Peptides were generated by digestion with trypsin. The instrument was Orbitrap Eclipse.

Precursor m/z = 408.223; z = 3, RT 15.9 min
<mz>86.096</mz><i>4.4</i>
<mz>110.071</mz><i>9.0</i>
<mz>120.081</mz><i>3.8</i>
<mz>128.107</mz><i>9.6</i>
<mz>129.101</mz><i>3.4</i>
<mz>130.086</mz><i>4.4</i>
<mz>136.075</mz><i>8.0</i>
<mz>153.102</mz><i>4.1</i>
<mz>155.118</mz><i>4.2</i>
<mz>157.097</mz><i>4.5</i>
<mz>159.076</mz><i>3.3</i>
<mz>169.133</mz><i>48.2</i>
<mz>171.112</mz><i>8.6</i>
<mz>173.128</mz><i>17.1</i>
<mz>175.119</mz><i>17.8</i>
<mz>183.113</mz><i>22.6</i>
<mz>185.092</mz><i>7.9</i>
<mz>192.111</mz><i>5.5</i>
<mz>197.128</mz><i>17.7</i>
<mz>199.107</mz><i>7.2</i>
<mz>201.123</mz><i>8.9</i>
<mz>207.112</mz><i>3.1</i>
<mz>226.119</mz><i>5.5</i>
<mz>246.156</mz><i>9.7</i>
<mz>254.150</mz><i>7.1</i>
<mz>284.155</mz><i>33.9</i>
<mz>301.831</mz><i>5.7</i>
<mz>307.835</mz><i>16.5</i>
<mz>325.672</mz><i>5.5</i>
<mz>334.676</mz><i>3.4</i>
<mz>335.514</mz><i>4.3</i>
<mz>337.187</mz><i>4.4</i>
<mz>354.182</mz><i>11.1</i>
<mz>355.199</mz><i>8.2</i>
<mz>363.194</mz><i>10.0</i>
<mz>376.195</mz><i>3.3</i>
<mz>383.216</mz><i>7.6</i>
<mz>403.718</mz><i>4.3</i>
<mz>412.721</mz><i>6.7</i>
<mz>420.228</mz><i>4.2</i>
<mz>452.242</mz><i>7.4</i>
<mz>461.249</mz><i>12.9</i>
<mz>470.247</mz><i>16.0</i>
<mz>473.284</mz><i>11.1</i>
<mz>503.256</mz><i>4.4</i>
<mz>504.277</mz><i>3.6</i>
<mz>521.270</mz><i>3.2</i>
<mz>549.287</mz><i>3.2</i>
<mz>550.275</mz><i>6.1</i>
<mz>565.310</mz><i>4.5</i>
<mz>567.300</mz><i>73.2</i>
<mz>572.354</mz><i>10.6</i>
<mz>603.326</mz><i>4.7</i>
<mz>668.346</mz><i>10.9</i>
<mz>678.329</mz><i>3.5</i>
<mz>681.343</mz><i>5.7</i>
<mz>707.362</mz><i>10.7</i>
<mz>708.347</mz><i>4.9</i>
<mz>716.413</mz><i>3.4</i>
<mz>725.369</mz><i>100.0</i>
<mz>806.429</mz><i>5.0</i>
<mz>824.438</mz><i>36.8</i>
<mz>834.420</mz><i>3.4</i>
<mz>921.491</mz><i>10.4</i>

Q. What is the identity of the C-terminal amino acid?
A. Arginine (R)

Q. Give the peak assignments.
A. 175.12 = y1; 246.16 = y2; 383.22 = y3; 192.11 = y3++; 470.25 = y4; 567.30 = y5; 284.16 = y5++; 668.35 = y6; 334.68 = y6++; 725.37 = y7; 824.44 = y8; 412.72 = y8++; 921.49 = y9; 461.25 = y9++; 307.84 = y9+++; 201.12 = b2; 549.29 = y5-H2O; 550.28 = y5-NH3; 325.67 = y6-H2O++; 707.36 = y7-H2O; 708.35 = y7-NH3; 354.18 = y7-H2O++; 806.43 = y8-H2O; 403.72 = y8-H2O++; 503.26 = y10-NH3++; 183.11 = b2-H2O; 173.13 = a2; 129.10 = internal VG-CO; 157.10 = internal VG; 159.08 = internal GT; 169.13 = internal PV-CO; 171.11 = internal TP-CO; 185.09 = internal PS; 197.13 = internal PV; 199.11 = internal TP; 254.15 = internal PVG; 355.20 = internal TPVG; 110.07 = imm. H

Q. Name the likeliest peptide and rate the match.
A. VTTPVGTPSHAR
Assignment confidence: high, 99%
Other possibilities: none